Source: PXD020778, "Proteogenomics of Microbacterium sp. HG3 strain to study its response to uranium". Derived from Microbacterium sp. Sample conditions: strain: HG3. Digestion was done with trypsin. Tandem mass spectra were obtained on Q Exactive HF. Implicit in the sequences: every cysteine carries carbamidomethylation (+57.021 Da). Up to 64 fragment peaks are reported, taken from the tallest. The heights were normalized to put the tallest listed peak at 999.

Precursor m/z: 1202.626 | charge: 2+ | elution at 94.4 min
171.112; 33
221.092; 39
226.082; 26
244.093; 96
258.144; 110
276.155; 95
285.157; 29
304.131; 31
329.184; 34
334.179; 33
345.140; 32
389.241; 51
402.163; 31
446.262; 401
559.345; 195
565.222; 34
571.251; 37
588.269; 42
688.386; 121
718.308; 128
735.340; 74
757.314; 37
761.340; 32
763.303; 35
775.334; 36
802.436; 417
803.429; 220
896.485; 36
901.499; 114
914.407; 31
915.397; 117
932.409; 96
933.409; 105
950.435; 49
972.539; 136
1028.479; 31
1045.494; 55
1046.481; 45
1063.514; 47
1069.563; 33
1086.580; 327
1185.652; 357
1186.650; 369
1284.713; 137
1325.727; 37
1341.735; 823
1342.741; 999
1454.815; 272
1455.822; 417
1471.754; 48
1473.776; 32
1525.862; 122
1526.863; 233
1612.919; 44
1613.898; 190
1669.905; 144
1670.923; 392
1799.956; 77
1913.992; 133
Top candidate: GIYGTNEGSAIGVVNAVNELGLEK (99%)
Modifications: none
Theoretical neutral mass: 2403.2282 Da
Matched intensity: 79%
Cleavages seen: 18 of 23
Measured neutral mass: 2403.237 Da
Stretches of unproven order: G1-I2, G4-E7, E23-K24
Assigned peaks:
- b(2), 171.112
- int. YG, 221.092
- int. NE-H2O, 226.082
- int. NE, 244.093
- y(2)-H2O, 258.144
- y(2), 276.155
- int. VNA, 285.157
- int. GSAI, 329.184
- b(3), 334.179
- int. TNE, 345.140
- y(3), 389.241
- int. GTNE, 402.163
- y(4), 446.262
- y(5), 559.345
- b(6)-H2O, 588.269
- y(6), 688.386
- b(7)-NH3, 718.308
- b(7), 735.340
- b(8)-NH3, 775.334
- y(7), 802.436
- y(8), 901.499
- b(10)-H2O, 932.409
- b(10)-NH3, 933.409
- b(10), 950.435
- y(9), 972.539
- b(11)-H2O, 1045.494
- b(11)-NH3, 1046.481
- b(11), 1063.514
- y(10)-NH3, 1069.563
- y(10), 1086.580
- y(11), 1185.652
- y(11) isotope, 1186.650
- y(12), 1284.713
- y(13), 1341.735
- y(13) isotope, 1342.741
- y(14), 1454.815
- y(14) isotope, 1455.822
- y(15), 1525.862
- y(16), 1612.919
- y(17), 1669.905